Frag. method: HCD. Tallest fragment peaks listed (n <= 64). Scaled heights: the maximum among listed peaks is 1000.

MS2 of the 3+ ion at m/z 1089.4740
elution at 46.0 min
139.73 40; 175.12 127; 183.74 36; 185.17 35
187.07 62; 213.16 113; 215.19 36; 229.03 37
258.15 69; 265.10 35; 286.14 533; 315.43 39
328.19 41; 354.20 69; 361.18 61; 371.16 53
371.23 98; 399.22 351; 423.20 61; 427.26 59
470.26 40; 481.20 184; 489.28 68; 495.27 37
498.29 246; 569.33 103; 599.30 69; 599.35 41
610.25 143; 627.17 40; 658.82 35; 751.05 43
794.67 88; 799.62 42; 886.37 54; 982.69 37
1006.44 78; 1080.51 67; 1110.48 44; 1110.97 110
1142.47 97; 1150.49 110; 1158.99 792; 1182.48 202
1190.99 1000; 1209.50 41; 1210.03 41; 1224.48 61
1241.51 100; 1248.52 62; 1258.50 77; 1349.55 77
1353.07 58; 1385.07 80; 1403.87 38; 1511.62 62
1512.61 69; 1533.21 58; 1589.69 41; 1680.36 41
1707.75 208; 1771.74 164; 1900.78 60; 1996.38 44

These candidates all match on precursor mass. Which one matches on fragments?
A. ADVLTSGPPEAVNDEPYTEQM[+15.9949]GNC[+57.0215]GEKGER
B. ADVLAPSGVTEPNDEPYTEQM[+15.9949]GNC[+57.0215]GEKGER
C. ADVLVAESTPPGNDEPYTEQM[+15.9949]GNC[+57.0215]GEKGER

C.

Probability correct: 99%
Peaks accounted for: 1190.99 = y21^2, 1158.99 = y21-CH4SO^2, 286.14 = b3, 399.22 = b4, 498.29 = b5, 1707.75 = y15-CH4SO, 1182.48 = y21-NH3^2, 481.20 = internal PPGND, 1771.74 = y15, 610.25 = internal PPGNDE, 175.12 = y1, 213.16 = internal VL, 569.33 = b6, 1241.51 = y22^2, 371.23 = a4, 1142.47 = y20^2, 1385.07 = y25^2, 1006.44 = y9, 1349.55 = y24^2, 258.15 = a3, 489.28 = y4, 187.07 = b2, 1511.62 = y13, 361.18 = y3, 1900.78 = y16, 427.26 = internal DVLV, 1353.07 = y25-CH4SO^2, 886.37 = y15^2, 1589.69 = y29-NH3^2, 328.19 = internal DVL, 185.17 = internal VL-CO